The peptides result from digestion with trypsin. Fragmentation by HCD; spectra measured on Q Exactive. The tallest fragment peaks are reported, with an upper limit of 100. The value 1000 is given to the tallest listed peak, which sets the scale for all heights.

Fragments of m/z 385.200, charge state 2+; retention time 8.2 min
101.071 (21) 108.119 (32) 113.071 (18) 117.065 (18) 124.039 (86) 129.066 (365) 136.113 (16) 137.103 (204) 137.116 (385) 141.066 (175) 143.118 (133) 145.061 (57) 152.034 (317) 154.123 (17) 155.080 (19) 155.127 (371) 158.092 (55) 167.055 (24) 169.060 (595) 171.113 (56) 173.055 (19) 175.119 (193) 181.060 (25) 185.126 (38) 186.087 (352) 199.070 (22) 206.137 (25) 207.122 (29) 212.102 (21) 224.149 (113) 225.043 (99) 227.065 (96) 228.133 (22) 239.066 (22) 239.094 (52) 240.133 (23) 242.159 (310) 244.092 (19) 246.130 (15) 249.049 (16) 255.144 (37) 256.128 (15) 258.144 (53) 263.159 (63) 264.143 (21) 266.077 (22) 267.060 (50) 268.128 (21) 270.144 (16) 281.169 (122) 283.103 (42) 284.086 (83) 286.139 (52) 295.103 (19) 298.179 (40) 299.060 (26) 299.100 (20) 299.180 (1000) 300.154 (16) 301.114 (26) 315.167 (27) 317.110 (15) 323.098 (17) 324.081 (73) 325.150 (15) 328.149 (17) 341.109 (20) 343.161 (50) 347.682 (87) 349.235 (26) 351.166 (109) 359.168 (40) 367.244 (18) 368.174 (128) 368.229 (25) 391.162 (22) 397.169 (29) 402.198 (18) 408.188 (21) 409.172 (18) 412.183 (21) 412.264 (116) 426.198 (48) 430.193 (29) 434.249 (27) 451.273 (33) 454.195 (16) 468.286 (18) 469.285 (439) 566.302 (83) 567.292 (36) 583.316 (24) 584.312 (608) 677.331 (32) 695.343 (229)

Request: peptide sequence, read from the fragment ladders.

For precursor m/z 385.200 and charge 2+: neutral mass 768.385 Da.

y series, read from the C-terminus, starting from water plus a proton (19.018):
y1 155.127: +136.109 = K(+8.01)
y2 242.159: +87.032 = S
y3 299.180: +57.021 = G
y4 412.264: +113.084 = L/I
y5 469.285: +57.021 = G
y6 584.312: +115.027 = D
The whole peptide (MH+) lies 185.08 above the last y ion, matching a mass that would fit A + N, or G + Q

Take a proton (1.007) as the start and read the b series from the N-terminus:
b2 186.087: +185.080 = a mass that would fit A + N, or G + Q
b3 301.114: +115.027 = D

These singly charged ions give only part of the sequence: [gap 185.080]DGLGSK[Label:13C(6)15N(2)]. L stands for leucine or isoleucine, which have the same mass.

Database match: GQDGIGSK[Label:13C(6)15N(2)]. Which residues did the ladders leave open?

Gap 185.080 -> GQ (185.080)
Calculated mass 768.386 Da; observed 768.385 Da.

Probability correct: 99%
Fragment annotation:
y1	155.127
y2	242.159
y3	299.180
y4	412.264
y5	469.285
y6	584.312
b2	186.087
b3	301.114
y1-H2O	137.116
y2-H2O	224.149
y3-H2O	281.169
y5-H2O	451.273
y6-H2O	566.302
y7-NH3	695.343
y7-H2O^2+	347.682
b2-NH3	169.060
b3-H2O	283.103
b3-NH3	284.086
b4-NH3	341.109
b5-NH3	454.195
a2	158.092
int(GS-CO)	117.065
int(GI-CO)	143.118
int(GS)	145.061
int(GI)	171.113
int(DG)	173.055
int(GIG)	228.133
int(IGS-H2O)	240.133
int(QD)	244.092
int(IGS)	258.144
int(DGI)	286.139
int(GIGS)	315.167
int(DGIG)	343.161
imm Q	101.071